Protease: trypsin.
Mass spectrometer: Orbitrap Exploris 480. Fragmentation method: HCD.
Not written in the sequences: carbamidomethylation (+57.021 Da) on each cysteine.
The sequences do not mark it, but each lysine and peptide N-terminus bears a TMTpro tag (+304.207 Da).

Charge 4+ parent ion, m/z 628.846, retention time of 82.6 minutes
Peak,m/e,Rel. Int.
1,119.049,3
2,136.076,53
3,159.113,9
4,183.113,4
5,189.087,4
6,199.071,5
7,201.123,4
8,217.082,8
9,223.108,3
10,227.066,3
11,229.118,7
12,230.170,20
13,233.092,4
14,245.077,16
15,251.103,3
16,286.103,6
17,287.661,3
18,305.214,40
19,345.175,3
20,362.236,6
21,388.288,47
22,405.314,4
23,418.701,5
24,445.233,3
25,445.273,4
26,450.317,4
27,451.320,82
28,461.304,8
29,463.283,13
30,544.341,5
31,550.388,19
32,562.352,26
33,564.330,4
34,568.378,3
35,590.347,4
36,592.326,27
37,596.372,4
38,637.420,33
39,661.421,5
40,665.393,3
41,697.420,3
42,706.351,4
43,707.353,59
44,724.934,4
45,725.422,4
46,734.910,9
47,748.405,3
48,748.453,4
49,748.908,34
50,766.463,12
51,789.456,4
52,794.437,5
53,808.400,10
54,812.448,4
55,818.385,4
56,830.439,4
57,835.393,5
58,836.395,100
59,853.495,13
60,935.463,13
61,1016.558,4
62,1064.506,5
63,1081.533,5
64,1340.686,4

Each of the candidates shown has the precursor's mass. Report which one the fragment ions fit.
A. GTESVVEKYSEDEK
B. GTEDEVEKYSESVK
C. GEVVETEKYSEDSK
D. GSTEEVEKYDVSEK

Answer: B (GTEDEVEKYSESVK). How many b and y ions does each candidate match? 4 for A, 17 for B, 3 for C and 5 for D.

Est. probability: 0.99
Explained peaks: 136.076 -> imm. Y; 189.087 -> int(SE-CO); 199.071 -> int(SE-H2O); 201.123 -> int(EV-CO); 217.082 -> int(SE); 223.108 -> int(YS-CO); 227.066 -> int(ED-H2O); 229.118 -> int(EV); 233.092 -> int(YS-H2O); 245.077 -> int(ED); 251.103 -> int(YS); 305.214 -> intact tag; 362.236 -> b1; 445.273 -> b2-H2O; 451.320 -> y1; 463.283 -> b2; 544.341 -> int(EK-H2O); 550.388 -> y2; 562.352 -> int(EK); 564.330 -> a3; 568.378 -> int(KY-CO); 592.326 -> b3; 596.372 -> int(KY); 637.420 -> y3; 661.421 -> int(VEK); 707.353 -> b4; 724.934 -> y7++; 748.453 -> y4-H2O; 748.908 -> b8++; 766.463 -> y4; 789.456 -> y8++; 808.400 -> a5; 812.448 -> int(EKYS); 818.385 -> b5-H2O; 830.439 -> b9++; 836.395 -> b5; 853.495 -> y5; 935.463 -> b6; 1016.558 -> y6; 1064.506 -> b7